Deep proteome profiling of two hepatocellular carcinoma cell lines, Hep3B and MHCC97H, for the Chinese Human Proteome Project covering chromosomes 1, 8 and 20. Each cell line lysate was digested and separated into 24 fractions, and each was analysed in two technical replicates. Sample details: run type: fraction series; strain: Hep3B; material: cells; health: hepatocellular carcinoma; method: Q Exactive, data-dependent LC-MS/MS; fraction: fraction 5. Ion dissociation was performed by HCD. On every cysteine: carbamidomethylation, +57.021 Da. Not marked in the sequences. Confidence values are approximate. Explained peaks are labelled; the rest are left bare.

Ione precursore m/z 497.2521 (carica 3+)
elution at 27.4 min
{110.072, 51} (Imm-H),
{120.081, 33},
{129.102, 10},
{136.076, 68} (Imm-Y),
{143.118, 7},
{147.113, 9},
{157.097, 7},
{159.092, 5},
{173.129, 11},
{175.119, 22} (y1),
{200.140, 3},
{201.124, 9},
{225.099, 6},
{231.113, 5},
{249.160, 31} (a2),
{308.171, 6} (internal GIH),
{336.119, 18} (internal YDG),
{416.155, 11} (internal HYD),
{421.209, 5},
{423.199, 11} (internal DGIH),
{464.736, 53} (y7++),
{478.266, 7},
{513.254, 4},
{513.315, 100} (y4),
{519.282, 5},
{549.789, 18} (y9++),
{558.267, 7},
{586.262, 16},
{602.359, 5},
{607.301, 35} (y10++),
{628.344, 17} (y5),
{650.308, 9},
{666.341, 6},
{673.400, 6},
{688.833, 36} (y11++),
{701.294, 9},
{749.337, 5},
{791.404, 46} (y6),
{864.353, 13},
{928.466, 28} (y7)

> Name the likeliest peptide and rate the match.
IYDGIHYDPLQR (prob. 0.99)